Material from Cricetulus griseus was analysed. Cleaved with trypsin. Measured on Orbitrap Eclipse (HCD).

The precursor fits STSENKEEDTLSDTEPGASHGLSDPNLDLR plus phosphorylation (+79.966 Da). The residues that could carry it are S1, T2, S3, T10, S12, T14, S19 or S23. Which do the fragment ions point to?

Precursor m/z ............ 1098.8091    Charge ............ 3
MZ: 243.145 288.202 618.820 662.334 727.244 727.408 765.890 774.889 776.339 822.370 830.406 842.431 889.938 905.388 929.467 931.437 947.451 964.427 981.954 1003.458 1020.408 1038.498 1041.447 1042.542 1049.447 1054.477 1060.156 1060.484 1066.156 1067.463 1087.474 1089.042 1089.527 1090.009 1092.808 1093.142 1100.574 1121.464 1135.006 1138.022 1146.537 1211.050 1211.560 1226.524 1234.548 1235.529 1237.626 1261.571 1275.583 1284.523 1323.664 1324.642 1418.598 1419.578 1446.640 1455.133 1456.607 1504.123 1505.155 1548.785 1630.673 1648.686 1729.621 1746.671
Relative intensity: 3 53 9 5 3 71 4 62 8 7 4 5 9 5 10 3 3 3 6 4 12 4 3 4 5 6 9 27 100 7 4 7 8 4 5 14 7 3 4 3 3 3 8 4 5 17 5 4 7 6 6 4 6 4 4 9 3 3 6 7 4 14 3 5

Answer: S12 (STSENKEEDTLS(+79.97)DTEPGASHGLSDPNLDLR). Modification at S12 explains y20++ at 1087.474, b10 at 1121.464 and b11 at 1234.548; modification at T10 does not. y17++ at 889.938 and y18++ at 947.451 will fit S12 but will not fit T14. S12 accounts for y15++ at 774.889, y17++ at 889.938 and y15 at 1548.785, which S19 cannot do.

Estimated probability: 0.98
Fragment ions: internal NK = 243.145, y2 = 288.202, y11++ = 618.820, y12++ = 662.334, y6 = 727.408, y15-H2O++ = 765.890, y15++ = 774.889, b7 = 776.339, y16-H2O++ = 830.406, y7 = 842.431, y17++ = 889.938, b8 = 905.388, y8 = 929.467, y18++ = 947.451, y19-H3PO4++ = 981.954, b9 = 1020.408, y20-H3PO4++ = 1038.498, y9 = 1042.542, b20-H3PO4++ = 1049.447, precursor-H3PO4+++ = 1066.156, y20++ = 1087.474, y21-H3PO4++ = 1089.042, precursor-H2O+++ = 1092.808, precursor-NH3+++ = 1093.142, b10 = 1121.464, y21++ = 1138.022, y22-H3PO4++ = 1146.537, y23-H3PO4++ = 1211.050, y23-H3PO4++ isotope = 1211.560, b11 = 1234.548, b24-H3PO4++ = 1235.529, y24-H3PO4++ = 1275.583, b24++ = 1284.523, y12 = 1323.664, b13-H3PO4 = 1418.598, b28-H3PO4++ = 1455.133, b28++ = 1504.123, y15 = 1548.785, b15-H3PO4 = 1648.686, b15-NH3 = 1729.621, b15 = 1746.671